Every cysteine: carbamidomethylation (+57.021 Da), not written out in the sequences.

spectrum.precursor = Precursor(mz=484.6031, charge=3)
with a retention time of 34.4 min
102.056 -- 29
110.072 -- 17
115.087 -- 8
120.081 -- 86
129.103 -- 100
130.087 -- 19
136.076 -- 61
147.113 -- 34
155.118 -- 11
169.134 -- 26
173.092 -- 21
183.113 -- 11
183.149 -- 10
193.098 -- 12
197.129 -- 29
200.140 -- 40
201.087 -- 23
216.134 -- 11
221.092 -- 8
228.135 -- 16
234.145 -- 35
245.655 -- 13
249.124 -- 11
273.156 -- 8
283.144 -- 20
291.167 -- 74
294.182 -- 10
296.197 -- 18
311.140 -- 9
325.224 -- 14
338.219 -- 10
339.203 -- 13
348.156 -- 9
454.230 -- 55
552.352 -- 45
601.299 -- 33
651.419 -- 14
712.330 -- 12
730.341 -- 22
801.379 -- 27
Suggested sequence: NLKPVVAEFYGSK
Match confidence: confident, 99%
Modifications: none; Molecular formula: C68H106N16O19; Cleavages seen: 9 of 12; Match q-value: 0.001; Specificity: one end was not made by the enzyme
Annotated peaks:
  102.056 immonium E
  120.081 immonium F
  129.103 y1-H2O
  130.087 y1-NH3
  136.076 immonium Y
  147.113 y1
  169.134 internal-PV-CO
  173.092 internal-AE-CO
  193.098 internal-YG-CO
  197.129 internal-PV
  200.140 a2
  201.087 internal-AE
  216.134 y2-H2O
  221.092 internal-YG
  228.135 b2
  234.145 y2
  273.156 y3-H2O
  283.144 internal-FY-CO
  291.167 y3
  296.197 internal-PVV
  311.140 internal-FY
  325.224 internal-KPV
  338.219 b3-H2O
  339.203 b3-NH3
  348.156 internal-AEF
  454.230 y4
  552.352 b5
  601.299 y5
  651.419 b6
  712.330 y6-H2O
  730.341 y6
  801.379 y7

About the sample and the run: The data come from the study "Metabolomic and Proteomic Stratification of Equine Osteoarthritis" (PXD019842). The analysed material came from Equus caballus. Experimental condition: material: synovial fluid; extract: native (no depletion). The digesting enzyme was trypsin. Analysis was carried out on Q Exactive.